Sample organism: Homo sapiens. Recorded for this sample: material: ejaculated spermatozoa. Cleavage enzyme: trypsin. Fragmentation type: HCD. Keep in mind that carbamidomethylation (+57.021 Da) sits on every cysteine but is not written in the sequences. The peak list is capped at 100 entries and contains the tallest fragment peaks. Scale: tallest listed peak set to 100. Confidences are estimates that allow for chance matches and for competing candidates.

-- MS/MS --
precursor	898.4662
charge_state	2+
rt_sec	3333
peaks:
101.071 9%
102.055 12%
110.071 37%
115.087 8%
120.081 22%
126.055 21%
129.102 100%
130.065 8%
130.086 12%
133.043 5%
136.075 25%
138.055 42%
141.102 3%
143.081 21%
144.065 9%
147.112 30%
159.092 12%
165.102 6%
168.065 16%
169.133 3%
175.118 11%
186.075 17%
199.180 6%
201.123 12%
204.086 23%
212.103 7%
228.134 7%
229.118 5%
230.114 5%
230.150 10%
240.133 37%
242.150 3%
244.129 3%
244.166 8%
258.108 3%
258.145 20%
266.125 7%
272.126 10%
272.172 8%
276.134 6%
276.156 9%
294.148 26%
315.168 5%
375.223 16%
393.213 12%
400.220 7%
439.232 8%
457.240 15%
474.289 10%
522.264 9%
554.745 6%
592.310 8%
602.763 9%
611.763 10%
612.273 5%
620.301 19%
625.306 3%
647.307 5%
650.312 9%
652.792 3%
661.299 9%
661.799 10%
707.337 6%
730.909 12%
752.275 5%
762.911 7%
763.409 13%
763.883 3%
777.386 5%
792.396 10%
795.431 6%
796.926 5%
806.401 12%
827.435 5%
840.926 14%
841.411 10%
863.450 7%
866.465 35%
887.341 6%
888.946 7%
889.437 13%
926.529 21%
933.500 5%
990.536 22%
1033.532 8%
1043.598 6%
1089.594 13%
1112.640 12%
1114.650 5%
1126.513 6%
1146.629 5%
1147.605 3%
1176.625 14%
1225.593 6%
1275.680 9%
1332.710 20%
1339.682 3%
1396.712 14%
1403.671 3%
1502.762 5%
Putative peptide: AAEKGYSVGGLLQEVM[Oxidation]K
Estimated confidence: confident
Alternatives: n/a
Mods: oxidation on M16 | Calculated monoisotopic mass: 1794.9186 Da | Precursor error: -0.4 ppm | Intensity explained: 50% | Species: Homo sapiens
Fragment ions:
101.071 immonium Q
102.055 immonium E
115.087 a(2)
129.102 y(1)-18
130.086 y(1)-17
136.075 immonium Y
143.081 b(2)
147.112 y(1)
228.134 GGL internal
230.150 y(2)-64
244.129 a(3)
272.126 b(3)
294.148 y(2)
315.168 EKG internal
393.213 y(3)
400.220 b(4)
439.232 b(5)-18
457.240 b(5)
522.264 y(4)
592.310 a(6)
620.301 b(6)
650.312 y(5)
707.337 b(7)
730.909 y(14)-64^2
762.911 y(14)^2
763.409 y(6)
795.431 y(15)-64^2
806.401 b(8)
827.435 y(15)^2
866.465 parent-64^2
926.529 y(9)-64
933.500 y(8)
990.536 y(9)
1033.532 b(11)
1089.594 y(10)
1146.629 b(12)
1176.625 y(11)
1332.710 y(13)-64
1339.682 y(12)
1396.712 y(13)
1502.762 b(15)